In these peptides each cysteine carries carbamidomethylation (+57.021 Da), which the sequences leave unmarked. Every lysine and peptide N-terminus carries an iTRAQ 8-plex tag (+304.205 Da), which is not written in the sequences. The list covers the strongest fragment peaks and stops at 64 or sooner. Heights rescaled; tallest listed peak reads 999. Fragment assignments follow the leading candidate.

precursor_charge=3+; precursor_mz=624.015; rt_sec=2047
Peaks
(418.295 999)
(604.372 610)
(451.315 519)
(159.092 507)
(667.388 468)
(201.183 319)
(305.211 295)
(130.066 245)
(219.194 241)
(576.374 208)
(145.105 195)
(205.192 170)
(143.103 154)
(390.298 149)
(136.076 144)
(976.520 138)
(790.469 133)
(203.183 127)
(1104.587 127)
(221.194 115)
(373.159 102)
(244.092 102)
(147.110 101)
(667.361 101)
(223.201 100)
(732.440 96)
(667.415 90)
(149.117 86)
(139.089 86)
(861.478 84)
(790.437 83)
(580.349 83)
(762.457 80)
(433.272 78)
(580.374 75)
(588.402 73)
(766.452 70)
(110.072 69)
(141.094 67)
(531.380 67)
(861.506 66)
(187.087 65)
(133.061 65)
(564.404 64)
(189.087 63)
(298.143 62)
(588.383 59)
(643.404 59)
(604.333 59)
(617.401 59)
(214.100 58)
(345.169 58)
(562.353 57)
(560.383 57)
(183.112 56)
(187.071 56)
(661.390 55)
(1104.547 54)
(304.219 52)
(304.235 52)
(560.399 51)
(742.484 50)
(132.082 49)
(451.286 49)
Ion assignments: y(1) +K at 451.315; y(2) +E at 580.349; y(3) +S at 667.388; y(4) +V at 766.452; b(1) +L at 418.295; b(2) +W at 604.372; b(3) +W at 790.469; b(4) +A at 861.506; b(5) +D at 976.520; b(6) +Q at 1104.587; y(2)-H2O at 562.353; a(1) at 390.298; a(2) at 576.374; a(3) at 762.457; internal AD at 187.071; internal DQ at 244.092; immonium W at 159.092; whole tag at 305.211
Candidates, best first:
1) LWWADQVSEK, 99%
PTMs: only the fixed ones | Calculated mass: 1869.0246 Da | Cleavages seen: 9 of 9 | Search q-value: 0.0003 | Protein: EGF-like domain-containing protein (LRP1, A0ABI7YCZ1) | Observed mass: 1869.023 Da

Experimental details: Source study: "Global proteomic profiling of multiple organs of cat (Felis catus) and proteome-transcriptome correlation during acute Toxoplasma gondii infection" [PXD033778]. The sample derives from Felis catus. Sample details: time: 7 days post-infection. The digesting enzyme was trypsin. Data were collected on TripleTOF 5600.